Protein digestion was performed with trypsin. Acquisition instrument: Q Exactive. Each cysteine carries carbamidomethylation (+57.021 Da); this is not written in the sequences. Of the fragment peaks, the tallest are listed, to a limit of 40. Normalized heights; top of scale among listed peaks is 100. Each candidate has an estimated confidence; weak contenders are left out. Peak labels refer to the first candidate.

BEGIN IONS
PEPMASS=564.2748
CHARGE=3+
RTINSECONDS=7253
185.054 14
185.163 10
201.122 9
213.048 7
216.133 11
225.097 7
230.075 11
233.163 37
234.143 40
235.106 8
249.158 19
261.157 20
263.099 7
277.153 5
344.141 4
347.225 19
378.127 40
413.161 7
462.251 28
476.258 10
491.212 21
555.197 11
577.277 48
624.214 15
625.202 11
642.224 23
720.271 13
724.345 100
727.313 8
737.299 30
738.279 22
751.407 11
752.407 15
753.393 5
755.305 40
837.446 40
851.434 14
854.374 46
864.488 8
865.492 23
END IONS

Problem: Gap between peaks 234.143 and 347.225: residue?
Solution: Here the gap is 113.082, a match for leucine or isoleucine (L/I) with its residue mass of 113.084.

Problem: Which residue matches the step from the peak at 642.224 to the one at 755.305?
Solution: A gap of 113.081 fits leucine or isoleucine (L/I), residue mass 113.084.

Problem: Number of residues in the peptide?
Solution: The peptide is 15 residues long.

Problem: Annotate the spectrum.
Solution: 234.143 -> y2 +SK, 347.225 -> y3 +L, 462.251 -> y4 +D, 577.277 -> y5 +D, 724.345 -> y6 +F, 230.075 -> b2 +DN, 642.224 -> b6, 755.305 -> b7 +L, 854.374 -> b8 +V, 216.133 -> y2-18, 213.048 -> b2-17, 624.214 -> b6-18, 625.202 -> b6-17, 737.299 -> b7-18, 738.279 -> b7-17, 727.313 -> a7, 201.122 -> int LS, 233.163 -> int IF-28, 235.106 -> int FD-28, 261.157 -> int IF, 263.099 -> int FD, 344.141 -> int DDL, 378.127 -> int FDD, 491.212 -> int IFDD

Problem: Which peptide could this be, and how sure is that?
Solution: {"DNGM[+15.9949]HALVIFDDLSK": 0.98}

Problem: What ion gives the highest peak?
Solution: m/z 724.345, ion y6, the last 6 residues (FDDLSK), charge 1+.